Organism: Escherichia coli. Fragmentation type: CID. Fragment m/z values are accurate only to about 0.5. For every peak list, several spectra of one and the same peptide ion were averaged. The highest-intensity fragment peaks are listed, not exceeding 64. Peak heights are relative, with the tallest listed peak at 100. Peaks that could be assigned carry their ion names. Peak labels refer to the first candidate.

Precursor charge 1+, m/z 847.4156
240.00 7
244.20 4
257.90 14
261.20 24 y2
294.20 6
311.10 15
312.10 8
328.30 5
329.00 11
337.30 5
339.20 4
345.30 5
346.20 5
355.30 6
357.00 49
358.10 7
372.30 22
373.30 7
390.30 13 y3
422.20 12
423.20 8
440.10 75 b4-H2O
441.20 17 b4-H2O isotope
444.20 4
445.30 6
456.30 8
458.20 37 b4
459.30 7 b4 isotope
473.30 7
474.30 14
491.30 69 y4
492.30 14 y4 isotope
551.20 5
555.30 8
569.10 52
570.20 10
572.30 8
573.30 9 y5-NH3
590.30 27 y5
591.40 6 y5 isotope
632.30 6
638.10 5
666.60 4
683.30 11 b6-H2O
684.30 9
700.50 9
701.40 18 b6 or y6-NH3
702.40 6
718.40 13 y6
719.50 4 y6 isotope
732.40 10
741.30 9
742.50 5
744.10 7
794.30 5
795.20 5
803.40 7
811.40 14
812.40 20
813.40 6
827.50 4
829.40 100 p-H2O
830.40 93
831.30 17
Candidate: [Acetyl]-SQVTENK
Confidence in the match: almost certain
Modified residues: acetylation on the N-terminus | Calculated monoisotopic mass: 846.4083 Da | Protein: Dipeptide transport system permease protein DppC (dppC, P0AEG1) | Location: 2-8 | Organism: Escherichia coli